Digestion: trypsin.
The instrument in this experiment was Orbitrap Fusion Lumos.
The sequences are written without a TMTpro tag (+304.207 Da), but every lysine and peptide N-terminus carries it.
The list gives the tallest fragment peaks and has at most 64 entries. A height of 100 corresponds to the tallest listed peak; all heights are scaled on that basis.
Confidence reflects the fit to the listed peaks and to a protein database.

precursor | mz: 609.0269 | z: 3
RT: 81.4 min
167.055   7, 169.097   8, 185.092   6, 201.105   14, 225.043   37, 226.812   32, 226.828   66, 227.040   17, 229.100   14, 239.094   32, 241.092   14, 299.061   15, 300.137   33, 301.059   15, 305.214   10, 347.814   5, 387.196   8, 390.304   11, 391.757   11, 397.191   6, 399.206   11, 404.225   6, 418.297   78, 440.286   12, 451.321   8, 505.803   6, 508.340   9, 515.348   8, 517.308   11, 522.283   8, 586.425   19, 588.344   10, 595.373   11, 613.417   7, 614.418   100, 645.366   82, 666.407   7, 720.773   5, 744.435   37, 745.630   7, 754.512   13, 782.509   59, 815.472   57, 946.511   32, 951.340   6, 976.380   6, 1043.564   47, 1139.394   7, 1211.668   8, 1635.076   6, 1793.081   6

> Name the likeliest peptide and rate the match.
LPVPAPMAVGAIQTR
Conf.: 99%

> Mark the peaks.
614.418 b3, 645.366 y6, 418.297 b1, 782.509 b5, 815.472 y8, 1043.564 y10, 744.435 y7, 300.137 int(APM), 946.511 y9, 586.425 a3, 229.100 int(PM), 201.105 int(PM-CO), 754.512 a5, 390.304 a1, 517.308 y4, 399.206 int(PMAV), 305.214 whole tag, 588.344 y5, 515.348 b2, 169.097 int(PA), 387.196 y3-NH3, 522.283 y10^2, 397.191 int(PAPM), 404.225 y3

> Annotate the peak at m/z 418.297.
The ion at m/z 418.297 is b1, corresponding to the first residue (L), charge 1+.

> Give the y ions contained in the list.
y3, y4, y5, y6, y7, y8, y9 and y10.